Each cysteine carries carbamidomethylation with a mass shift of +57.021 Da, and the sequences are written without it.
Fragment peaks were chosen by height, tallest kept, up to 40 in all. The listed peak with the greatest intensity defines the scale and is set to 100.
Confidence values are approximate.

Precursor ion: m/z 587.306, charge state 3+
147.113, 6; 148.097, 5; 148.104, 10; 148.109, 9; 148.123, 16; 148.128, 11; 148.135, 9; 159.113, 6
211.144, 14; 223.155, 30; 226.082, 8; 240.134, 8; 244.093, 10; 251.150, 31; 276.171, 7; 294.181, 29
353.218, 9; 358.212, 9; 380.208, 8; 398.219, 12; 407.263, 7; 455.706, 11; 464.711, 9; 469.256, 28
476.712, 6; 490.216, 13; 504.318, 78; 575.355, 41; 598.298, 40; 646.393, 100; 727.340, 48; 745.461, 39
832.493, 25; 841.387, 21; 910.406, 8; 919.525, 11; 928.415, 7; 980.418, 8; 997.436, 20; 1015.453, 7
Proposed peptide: HIFAEENSSVAAPLFK (0.99)
PTMs: none; Monoisotopic mass: 1758.8941 Da; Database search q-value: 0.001; Source protein: Cardiolipin synthase A (clsA, Q8XCC6); Species: Escherichia coli; Precursor neutral mass: 1758.896 Da
Marked peaks: 147.113 (y1) | 294.181 (y2) | 407.263 (y3) | 504.318 (y4) | 575.355 (y5) | 646.393 (y6) | 745.461 (y7) | 832.493 (y8) | 919.525 (y9) | 251.150 (b2) | 398.219 (b3) | 469.256 (b4) | 598.298 (b5) | 727.340 (b6) | 841.387 (b7) | 928.415 (b8) | 464.711 (b8^2+) | 1015.453 (b9) | 276.171 (y2-H2O) | 380.208 (b3-H2O) | 910.406 (b8-H2O) | 455.706 (b8-H2O^2+) | 997.436 (b9-H2O) | 223.155 (a2) | 211.144 (internal PL) | 226.082 (internal EN-H2O) | 240.134 (internal AAP) | 244.093 (internal EN) | 353.218 (internal AAPL) | 358.212 (internal PLF)

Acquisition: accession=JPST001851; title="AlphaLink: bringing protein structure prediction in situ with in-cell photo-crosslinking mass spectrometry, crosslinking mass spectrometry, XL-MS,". The sample comes from Escherichia coli. Sample details: run type: fraction series; strain: K12; material: cells; treatment: photo-leucine labelling and in-cell UV crosslinking; dose: 0.75 mM photo-leucine; time: 22 h growth; medium: M9 minimal medium with 0.2% glucose; extract: membrane fraction, crosslinked peptides enriched by SCX and SEC; fraction: SCX18_SEC6. Protease: trypsin. Instrument for these spectra: Orbitrap Fusion Lumos.